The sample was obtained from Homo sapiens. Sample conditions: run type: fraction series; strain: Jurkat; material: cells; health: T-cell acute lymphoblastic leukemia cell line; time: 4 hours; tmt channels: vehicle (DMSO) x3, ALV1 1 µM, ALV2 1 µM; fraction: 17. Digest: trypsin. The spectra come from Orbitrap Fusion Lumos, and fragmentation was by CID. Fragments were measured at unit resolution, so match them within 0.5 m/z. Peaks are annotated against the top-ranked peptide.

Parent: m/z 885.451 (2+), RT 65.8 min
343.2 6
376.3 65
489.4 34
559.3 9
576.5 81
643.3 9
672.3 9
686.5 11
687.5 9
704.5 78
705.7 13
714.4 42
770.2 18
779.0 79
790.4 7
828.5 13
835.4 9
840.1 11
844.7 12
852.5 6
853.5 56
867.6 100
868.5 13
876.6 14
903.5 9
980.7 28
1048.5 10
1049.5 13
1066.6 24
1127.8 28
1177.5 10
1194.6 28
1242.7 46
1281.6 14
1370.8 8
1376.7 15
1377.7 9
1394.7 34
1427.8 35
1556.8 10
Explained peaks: 376.3 = y1 +K(+229.16), 489.4 = y2 +L, 576.5 = y3 +S, 704.5 = y4 +Q, 867.6 = y5 +Y, 980.7 = y6 +L, 1127.8 = y7 +M(+15.99), 1242.7 = y8 +D, 1370.8 = y9 +Q, 1427.8 = y10 +G, 714.4 = y10++, 1556.8 = y11 +E, 779.0 = y11++, 828.5 = y12++ +V, 343.2 = b3 +NVE, 643.3 = b6 +GQD, 790.4 = b7 +M(+15.99), 903.5 = b8 +L, 1066.6 = b9 +Y, 1194.6 = b10 +Q, 1281.6 = b11 +S, 1394.7 = b12 +L, 770.2 = y11-H2O++, 1048.5 = b9-H2O, 1049.5 = b9-NH3, 1177.5 = b10-NH3, 1376.7 = b12-H2O, 876.6 = parent-H2O++, 705.7 = y4 isotope, 868.5 = y5 isotope
Candidate peptides:
* NVEGQDM(+15.99)LYQSLK(+229.16) 99%
Explained intensity: 86%
Bonds covered: 12 of 12
Neutral mass: 1768.887 Da
Stretches of unproven order: none